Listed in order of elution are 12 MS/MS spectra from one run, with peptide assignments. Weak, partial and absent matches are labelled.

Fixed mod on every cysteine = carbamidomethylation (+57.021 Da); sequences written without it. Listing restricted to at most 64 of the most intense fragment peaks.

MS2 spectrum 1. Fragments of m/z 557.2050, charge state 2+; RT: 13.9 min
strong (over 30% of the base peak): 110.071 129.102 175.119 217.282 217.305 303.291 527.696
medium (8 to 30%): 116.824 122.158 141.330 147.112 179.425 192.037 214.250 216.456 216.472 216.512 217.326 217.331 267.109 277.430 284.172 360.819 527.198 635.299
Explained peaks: no ion series assigned
ID: no confident match

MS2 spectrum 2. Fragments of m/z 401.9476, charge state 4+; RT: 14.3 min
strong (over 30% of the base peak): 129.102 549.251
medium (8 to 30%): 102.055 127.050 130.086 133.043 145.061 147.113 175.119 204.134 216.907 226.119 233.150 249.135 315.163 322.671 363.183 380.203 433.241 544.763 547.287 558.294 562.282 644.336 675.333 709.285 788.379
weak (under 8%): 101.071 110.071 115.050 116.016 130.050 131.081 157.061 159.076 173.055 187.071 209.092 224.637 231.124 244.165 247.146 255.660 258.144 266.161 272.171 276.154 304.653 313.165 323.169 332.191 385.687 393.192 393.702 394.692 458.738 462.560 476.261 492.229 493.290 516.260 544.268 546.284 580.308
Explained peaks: no ion series assigned
ID: unassigned

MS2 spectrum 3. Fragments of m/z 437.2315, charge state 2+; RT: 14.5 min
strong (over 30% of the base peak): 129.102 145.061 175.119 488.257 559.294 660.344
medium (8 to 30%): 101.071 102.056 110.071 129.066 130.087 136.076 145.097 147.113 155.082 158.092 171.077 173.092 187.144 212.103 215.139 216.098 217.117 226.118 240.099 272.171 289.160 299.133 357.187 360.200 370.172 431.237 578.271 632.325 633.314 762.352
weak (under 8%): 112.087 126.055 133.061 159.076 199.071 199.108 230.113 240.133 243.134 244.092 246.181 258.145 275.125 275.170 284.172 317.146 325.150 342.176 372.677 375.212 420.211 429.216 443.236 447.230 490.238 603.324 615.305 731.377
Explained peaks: 175.119 y1 +R, 145.061 b2 +GS, 299.133 b4 +PG, 158.092 y1-NH3, 101.071 immonium Q, 112.087 immonium R-NH3
ID: GSPGQKGSR
Match probability: 0.30
Alternative assignments: none found
Likely also present: SGATAGAAGGR, charge 2, m/z 438.22; its peaks: 216.098 b3, 289.160 y3, 317.146 b4, 360.200 y4, 431.237 y5, 488.257 y6, 559.294 y7, 660.344 y8, 731.377 y9

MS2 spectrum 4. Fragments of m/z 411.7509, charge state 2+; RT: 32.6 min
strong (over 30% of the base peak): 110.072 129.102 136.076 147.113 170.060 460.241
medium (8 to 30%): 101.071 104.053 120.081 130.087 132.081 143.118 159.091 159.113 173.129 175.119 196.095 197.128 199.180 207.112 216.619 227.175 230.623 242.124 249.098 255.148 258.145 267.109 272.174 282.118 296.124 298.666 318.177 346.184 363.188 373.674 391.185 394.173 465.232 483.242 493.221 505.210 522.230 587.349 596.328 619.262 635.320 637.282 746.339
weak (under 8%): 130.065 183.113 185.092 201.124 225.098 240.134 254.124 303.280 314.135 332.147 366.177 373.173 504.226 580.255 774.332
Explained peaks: 175.119 y1 +R, 346.184 y3 +GN, 483.242 y4 +H, 242.124 y4++, 596.328 y5 +L, 298.666 y5++, 227.175 b2 +LL, 465.232 y4-H2O, 199.180 a2, 110.072 immonium H
ID: LLLHGNR
Match probability: 0.55
Alternative assignments: none found

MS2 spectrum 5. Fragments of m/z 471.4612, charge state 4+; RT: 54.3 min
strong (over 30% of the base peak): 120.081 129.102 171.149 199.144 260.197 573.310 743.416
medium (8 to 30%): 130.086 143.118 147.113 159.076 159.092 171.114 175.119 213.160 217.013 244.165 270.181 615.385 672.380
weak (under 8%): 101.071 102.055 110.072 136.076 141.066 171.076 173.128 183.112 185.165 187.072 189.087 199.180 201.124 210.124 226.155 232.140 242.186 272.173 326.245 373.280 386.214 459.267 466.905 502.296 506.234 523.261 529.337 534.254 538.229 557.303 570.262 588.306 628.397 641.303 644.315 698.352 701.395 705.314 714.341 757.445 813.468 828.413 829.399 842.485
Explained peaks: no ion series assigned
ID: unassigned

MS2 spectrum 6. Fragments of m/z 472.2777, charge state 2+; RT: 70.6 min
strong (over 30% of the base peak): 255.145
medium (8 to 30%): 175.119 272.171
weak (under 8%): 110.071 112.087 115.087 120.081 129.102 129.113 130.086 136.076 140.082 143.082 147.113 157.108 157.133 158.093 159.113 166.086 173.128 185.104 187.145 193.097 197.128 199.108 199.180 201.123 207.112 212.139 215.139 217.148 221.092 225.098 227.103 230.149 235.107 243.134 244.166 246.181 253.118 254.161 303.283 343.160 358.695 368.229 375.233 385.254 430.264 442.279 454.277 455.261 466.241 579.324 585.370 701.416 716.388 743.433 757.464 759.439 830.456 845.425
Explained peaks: 147.113 y1 +K, 246.181 y2 +V, 743.433 y7, 830.456 y8 +S, 201.123 b2 +IS, 129.102 y1-H2O, 130.086 y1-NH3, 173.128 a2
ID: ISLAPTDVK
Match probability: 0.45
Alternative assignments: LSESPALVK - 0.05
The evidence is split between these peptides.

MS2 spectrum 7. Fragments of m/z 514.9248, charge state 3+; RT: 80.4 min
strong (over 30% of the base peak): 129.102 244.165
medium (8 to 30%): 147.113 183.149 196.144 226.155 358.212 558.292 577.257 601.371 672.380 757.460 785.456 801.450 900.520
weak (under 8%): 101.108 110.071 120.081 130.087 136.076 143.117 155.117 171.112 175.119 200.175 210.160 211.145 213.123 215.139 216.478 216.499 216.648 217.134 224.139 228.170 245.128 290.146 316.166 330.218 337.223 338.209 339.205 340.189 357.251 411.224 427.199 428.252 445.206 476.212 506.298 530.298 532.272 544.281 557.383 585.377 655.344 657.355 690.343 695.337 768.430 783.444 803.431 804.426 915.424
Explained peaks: no ion series assigned
ID: unassigned
Some peaks fit a peptide that may have been co-isolated: KVEAPFIPK, charge 2, m/z 514.81; its peaks: 147.113 y1, 228.170 b2, 244.165 y2, 357.251 y3, 428.252 b4, 601.371 y5, 785.456 b7, 801.450 y7, 900.520 y8

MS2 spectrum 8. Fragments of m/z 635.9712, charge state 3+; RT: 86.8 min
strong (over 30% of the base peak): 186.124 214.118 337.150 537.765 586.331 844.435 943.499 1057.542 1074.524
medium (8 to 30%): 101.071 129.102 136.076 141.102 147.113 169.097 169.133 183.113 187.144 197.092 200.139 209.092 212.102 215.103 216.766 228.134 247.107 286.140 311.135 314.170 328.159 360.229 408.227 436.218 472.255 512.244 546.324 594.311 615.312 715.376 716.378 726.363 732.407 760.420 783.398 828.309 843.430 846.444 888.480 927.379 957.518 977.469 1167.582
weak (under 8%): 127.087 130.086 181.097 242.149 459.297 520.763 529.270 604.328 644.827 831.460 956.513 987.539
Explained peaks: 147.113 y1 +K, 615.312 y6, 783.398 y8 +PA, 828.309 b7, 927.379 b8 +V, 129.102 y1-H2O, 130.086 y1-NH3, 101.071 immonium Q
ID: FHPDTDDVPVPAPAGDQK
Match probability: 0.65
Alternative assignments: none found
Likely also present: NVNPNWSVNVK, charge 2, m/z 635.83; its peaks: 214.118 b2, 328.159 b3, 546.324 y5, 732.407 y6, 846.444 y7, 943.499 y8, 1057.542 y9

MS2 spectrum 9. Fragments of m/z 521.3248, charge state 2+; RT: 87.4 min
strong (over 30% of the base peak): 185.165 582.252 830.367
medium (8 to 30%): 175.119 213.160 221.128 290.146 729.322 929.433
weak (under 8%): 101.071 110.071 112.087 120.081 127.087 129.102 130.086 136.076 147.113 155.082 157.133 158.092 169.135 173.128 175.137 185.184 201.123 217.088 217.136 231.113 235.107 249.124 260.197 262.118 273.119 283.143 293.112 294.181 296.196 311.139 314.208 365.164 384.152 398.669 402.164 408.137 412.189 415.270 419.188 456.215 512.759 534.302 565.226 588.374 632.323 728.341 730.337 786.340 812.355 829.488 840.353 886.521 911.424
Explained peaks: no ion series assigned
ID: unidentified
Some peaks fit a peptide that may have been co-isolated: LVTFYEDR, charge 2, m/z 521.76; its peaks: 175.119 y1, 213.160 b2, 290.146 y2, 314.208 b3, 419.188 y3, 582.252 y4, 729.322 y5, 830.367 y6, 929.433 y7

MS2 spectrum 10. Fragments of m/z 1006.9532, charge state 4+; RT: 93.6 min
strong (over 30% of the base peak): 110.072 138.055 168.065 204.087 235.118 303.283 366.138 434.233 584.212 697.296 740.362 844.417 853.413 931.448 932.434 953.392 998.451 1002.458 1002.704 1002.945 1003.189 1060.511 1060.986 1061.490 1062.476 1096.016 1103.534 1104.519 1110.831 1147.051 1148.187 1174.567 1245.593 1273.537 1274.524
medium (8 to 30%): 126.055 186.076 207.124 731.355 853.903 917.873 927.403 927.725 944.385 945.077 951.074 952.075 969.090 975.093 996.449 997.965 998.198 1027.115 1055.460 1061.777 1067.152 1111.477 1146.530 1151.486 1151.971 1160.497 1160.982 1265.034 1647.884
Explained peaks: 434.233 y4, 844.417 y8, 931.448 y9 +S, 1103.534 y11 +TA, 1174.567 y12 +A, 1245.593 y13 +A, 740.362 y15++ +PH, 853.413 y17++ +PE, 1060.511 y21++, 1096.016 y22++ +A, 1146.530 y23++ +T, 584.212 b5, 697.296 b6 +L, 917.873 b16++, 953.392 b17++ +A, 1160.497 b21++, 1273.537 b23++ +PE, 927.403 b25+++ +PH, 951.074 b26+++ +A, 731.355 y15-H2O++, 944.385 b17-H2O++, 1151.486 b21-H2O++, 1151.971 b21-NH3++, 1265.034 b23-NH3++, 1002.458 precursor-H2O++++, 1002.704 precursor-NH3++++, 207.124 internal PH-CO, 235.118 internal PH, 110.072 immonium H
ID: EEMGHLMQAEDTSHHTAPMSVPEPHAATASPPTDGTTR
Match probability: 0.90
Alternative assignments: none found
Modifications: none; Intensity explained: 50%; Cleavages seen: 13 of 37

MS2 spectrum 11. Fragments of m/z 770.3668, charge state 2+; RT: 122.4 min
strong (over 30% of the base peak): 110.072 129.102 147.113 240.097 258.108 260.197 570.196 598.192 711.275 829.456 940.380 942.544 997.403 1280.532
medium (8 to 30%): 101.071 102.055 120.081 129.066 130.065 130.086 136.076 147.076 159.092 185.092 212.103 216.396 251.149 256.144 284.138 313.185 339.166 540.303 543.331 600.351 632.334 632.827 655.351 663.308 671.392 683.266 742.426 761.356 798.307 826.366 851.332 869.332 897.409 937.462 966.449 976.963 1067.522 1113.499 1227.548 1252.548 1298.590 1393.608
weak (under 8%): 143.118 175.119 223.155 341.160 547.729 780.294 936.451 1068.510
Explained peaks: no ion series assigned
ID: unidentified

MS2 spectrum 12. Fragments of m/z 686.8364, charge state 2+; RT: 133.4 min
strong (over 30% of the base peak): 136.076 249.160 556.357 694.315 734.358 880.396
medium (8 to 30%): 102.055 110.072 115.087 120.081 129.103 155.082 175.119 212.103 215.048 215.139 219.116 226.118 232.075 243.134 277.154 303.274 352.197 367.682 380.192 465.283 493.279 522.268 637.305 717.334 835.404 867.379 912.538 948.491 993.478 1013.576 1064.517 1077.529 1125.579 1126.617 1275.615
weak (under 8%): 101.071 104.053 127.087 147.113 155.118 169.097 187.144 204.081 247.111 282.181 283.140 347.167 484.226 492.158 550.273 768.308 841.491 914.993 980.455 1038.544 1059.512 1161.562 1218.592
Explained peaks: no ion series assigned
ID: unknown

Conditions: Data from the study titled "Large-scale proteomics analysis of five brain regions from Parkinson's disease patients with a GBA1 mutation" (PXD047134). The sample originates from Homo sapiens. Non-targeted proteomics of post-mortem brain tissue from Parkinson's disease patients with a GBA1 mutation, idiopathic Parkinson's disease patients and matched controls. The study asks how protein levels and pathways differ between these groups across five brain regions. Recorded for this sample: material: brain tissue; clinical group: idiopathic Parkinson's disease. Digestion: trypsin. Fragmentation by HCD; spectra measured on Q Exactive HF.